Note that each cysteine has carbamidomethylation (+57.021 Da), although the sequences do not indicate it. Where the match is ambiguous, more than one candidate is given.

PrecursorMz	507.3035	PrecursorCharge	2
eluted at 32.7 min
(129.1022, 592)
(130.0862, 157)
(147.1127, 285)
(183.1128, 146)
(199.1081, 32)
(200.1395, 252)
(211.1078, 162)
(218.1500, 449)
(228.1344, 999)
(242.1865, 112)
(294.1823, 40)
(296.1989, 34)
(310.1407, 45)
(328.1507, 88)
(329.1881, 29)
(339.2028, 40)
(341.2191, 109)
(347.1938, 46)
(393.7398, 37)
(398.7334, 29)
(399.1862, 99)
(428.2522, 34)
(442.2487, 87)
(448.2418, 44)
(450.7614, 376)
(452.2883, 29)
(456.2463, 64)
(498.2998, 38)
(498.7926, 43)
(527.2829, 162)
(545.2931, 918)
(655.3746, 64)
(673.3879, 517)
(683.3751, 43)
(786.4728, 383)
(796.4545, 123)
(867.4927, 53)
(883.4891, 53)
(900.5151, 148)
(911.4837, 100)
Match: LNIKPTEAK 0.99
Modifications: none
Calculated mass: 1012.5917 Da
Bond coverage: 8 of 8
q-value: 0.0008
Source protein: Vitellogenin (RvY_01073-1, A0A1D1UL42)
Location: 888-896
Species: Ramazzottius varieornatus
Neutral mass: 1012.592 Da
Peptide ends: one end was not made by the enzyme
Residues the ladder does not order: none
Peak annotations: 147.1127 y1, 218.1500 y2, 347.1938 y3, 448.2418 y4, 545.2931 y5, 673.3879 y6, 786.4728 y7, 393.7398 y7(2+), 900.5151 y8, 450.7614 y8(2+), 228.1344 b2, 341.2191 b3, 796.4545 b7, 398.7334 b7(2+), 867.4927 b8, 129.1022 y1-H2O, 130.0862 y1-NH3, 527.2829 y5-H2O, 655.3746 y6-H2O, 883.4891 y8-NH3, 442.2487 y8-NH3(2+), 211.1078 b2-NH3, 452.2883 b4-NH3, 200.1395 a2, 498.2998 precursor-H2O(2+), 498.7926 precursor-NH3(2+), 199.1081 internal PT, 242.1865 internal IK, 310.1407 internal PTE-H2O, 328.1507 internal PTE, 399.1862 internal PTEA, 456.2463 internal KPTE

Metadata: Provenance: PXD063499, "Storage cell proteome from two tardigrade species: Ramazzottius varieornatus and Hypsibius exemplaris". The study covers Ramazzottius varieornatus and Hypsibius exemplaris. Conditions of this sample: material: storage cells; treatment: starved 48 h. The digest was prepared with trypsin. Instrument: Orbitrap Exploris 480; fragmentation: HCD.